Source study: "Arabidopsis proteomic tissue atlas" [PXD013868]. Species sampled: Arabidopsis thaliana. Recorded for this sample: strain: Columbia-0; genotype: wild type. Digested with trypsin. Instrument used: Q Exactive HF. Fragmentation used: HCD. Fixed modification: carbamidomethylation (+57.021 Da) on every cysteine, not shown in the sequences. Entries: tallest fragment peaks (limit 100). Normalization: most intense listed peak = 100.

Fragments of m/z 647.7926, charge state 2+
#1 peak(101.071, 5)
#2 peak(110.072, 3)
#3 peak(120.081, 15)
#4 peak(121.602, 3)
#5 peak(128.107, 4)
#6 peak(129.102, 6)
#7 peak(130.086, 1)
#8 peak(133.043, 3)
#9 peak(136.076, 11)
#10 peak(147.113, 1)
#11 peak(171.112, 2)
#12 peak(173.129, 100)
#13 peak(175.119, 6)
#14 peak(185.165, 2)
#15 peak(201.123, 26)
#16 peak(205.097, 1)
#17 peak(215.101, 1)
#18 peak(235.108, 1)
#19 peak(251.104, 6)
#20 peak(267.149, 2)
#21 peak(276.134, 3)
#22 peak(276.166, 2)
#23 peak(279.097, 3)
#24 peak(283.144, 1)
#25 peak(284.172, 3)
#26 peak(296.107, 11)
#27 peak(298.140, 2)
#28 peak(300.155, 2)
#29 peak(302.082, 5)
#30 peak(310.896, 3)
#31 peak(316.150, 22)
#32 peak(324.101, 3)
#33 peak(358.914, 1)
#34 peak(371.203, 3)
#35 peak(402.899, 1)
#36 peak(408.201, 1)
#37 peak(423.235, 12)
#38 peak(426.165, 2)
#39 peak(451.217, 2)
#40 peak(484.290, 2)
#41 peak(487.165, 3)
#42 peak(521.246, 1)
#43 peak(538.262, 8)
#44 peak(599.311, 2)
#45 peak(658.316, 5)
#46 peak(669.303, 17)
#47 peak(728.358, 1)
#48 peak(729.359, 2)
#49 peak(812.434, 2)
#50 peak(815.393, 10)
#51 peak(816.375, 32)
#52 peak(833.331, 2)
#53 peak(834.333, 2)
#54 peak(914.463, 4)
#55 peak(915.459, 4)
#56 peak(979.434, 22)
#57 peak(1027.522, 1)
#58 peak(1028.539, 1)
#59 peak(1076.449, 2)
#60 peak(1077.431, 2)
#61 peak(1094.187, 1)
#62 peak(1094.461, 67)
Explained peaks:
y1 +R	175.119
y2 +T	276.166
y3 +F	423.235
y4 +D	538.262
y5 +M	669.303
y6 +F	816.375
y7 +Y	979.434
y8 +D	1094.461
b2 +TV	201.123
b3 +D	316.150
y8-H2O	1076.449
y8-NH3	1077.431
b3-H2O	298.140
a2	173.129
VD internal	215.101
DY-CO internal	251.104
DY internal	279.097
DYF internal	426.165
Imm-F	120.081
Imm-Y	136.076
Ranking:
  TVDYFMDFTR: firm
Modifications: none; Formula: C59H83N13O18S; Calculated mass: 1293.5700 Da; Explained intensity: 75%; Bonds covered: 8 of 9; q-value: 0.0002; Observed mass: 1293.571 Da; Stretches of unproven order: T1-V2